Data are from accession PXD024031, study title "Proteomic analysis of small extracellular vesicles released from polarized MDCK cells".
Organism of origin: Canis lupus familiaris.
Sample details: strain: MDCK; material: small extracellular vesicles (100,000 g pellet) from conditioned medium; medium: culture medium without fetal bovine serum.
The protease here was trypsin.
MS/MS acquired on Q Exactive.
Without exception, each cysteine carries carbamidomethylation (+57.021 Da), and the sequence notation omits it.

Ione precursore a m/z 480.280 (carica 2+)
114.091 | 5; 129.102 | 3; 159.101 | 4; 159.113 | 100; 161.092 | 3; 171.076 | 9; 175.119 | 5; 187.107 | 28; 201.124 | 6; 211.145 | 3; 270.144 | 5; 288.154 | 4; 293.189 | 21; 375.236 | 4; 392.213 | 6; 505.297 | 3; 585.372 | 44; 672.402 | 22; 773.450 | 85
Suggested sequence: SVTSPLLSR
P(correct): 0.99
Alternatives: nothing close
PTMs: none
Matched intensity: 91%
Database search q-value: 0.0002
Neutral mass: 958.545 Da
Residues the ladder does not order: S1-V2, P5-L6, L7-S8
Identified fragments:
114.091 | 5 n/a; 129.102 | 3 n/a; 159.101 | 4 n/a; 159.113 | 100 a2+; 161.092 | 3 n/a; 171.076 | 9 n/a; 175.119 | 5 y1+; 187.107 | 28 b2+; 201.124 | 6 internal-VT; 211.145 | 3 internal-PL; 270.144 | 5 b3-H2O+; 288.154 | 4 b3+; 293.189 | 21 y5++; 375.236 | 4 y3+; 392.213 | 6 n/a; 505.297 | 3 n/a; 585.372 | 44 y5+; 672.402 | 22 y6+; 773.450 | 85 y7+